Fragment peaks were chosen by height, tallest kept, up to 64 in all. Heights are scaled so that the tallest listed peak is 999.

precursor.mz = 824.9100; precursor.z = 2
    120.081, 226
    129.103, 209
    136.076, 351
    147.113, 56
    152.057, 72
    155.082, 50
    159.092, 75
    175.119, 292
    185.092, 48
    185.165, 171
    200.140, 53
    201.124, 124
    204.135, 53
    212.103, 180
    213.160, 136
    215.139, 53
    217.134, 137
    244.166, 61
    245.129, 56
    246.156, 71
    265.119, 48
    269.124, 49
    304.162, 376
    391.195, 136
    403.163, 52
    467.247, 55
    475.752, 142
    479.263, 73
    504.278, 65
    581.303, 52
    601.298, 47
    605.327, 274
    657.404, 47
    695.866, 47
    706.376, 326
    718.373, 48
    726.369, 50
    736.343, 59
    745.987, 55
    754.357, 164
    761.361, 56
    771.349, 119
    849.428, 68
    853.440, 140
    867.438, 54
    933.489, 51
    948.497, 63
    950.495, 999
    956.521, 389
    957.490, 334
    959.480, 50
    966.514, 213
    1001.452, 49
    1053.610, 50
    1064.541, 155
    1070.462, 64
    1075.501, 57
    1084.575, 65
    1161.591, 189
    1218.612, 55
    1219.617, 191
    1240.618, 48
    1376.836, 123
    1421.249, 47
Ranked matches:
  (+42.01)-VSTTGPNPFTTLTDR (very high, 99%)
Formula: C71H113N19O26
Calculated mass: 1647.8104 Da
Precursor error: -3.0 ppm
Backbone bonds with an ion: 10 of 14
Protein match: Alpha-adducin (ADD1, P35611)
Residues: 556-570
Species: Homo sapiens
Measured neutral mass: 1647.805 Da
Order not fixed by the main ion series: V1-T4, T13-D14
Matched peaks: y(1) (175.119); y(3) (391.195); y(4) (504.278); y(5) (605.327); y(6) (706.376); y(7) (853.440); y(8) (950.495); y(8)++ (475.752); y(9) (1064.541); y(10) (1161.591); y(10)++ (581.303); y(11) (1218.612); y(11)-NH3++ (601.298); b(12)-H2O (1240.618); a(2) (201.124); internal GPN (269.124); immonium F (120.081)

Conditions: Derived from Homo sapiens. Experimental condition: method: PRM, Q Exactive, gel band 75-150 kDa; material: neuron cell lysate. The peptide ions were fragmented by HCD.